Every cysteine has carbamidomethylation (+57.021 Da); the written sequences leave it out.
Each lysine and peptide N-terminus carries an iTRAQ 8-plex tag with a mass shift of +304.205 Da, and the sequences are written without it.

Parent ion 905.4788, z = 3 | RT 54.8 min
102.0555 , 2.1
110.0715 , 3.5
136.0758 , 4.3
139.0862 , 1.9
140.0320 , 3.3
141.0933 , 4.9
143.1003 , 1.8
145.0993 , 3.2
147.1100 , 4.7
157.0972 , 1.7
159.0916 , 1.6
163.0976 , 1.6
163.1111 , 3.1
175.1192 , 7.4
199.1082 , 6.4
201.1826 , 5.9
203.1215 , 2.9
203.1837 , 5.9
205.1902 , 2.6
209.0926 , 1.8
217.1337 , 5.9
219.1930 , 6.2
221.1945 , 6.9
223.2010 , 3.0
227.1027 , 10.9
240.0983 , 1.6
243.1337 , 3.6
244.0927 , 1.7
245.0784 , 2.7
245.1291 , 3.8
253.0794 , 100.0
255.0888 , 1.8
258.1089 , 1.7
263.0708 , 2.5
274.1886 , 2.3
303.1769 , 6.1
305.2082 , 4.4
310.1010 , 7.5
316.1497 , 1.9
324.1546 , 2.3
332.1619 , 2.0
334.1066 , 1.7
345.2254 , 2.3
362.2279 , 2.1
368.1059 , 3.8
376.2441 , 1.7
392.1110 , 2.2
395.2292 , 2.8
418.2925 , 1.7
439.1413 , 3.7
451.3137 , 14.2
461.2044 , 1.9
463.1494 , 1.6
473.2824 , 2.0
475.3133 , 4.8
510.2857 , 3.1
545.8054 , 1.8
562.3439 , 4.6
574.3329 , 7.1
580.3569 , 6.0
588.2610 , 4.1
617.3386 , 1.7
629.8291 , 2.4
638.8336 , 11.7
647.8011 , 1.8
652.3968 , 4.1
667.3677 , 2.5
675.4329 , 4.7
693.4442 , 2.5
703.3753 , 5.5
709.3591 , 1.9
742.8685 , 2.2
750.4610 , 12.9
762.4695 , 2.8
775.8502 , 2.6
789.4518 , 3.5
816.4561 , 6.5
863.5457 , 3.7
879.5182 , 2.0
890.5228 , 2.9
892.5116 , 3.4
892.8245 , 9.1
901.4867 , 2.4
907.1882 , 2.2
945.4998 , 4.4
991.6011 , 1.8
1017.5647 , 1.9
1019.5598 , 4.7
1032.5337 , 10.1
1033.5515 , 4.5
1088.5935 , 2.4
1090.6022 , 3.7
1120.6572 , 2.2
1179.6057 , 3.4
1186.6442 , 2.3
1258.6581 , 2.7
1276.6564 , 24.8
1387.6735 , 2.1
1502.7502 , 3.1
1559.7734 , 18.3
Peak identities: 102.06: imm. E | 305.21: cleaved tag | 362.23: b1 | 451.31: y1 | 475.31: b2 | 562.34: b3 | 580.36: y2 | 675.43: b4 | 693.44: y3 | 750.46: y4 | 762.47: b5 | 863.55: y5 | 890.52: b6 | 991.60: y6 | 1019.56: b7 | 1090.60: b8 | 1120.66: y7
Possible sequences:
  GLSLSQEAM(ox)DEIEQLGLEK - 90%
PTMs: oxidation on M9
Mass error: -5.9 ppm
Source protein: Peptidase M60 domain-containing protein (C7M84_018877, A0A423SGE8)
Position in protein: 700-718
Taxon: Penaeus vannamei
Observed mass: 2713.415 Da
Specificity: one end was not made by the enzyme

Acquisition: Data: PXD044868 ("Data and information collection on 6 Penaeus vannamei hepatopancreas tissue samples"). This one is from Penaeus vannamei. Experimental condition: material: hepatopancreas; treatment: white spot syndrome virus infection; time: 12 h post infection. Digested with trypsin. Instrument = Q Exactive HF.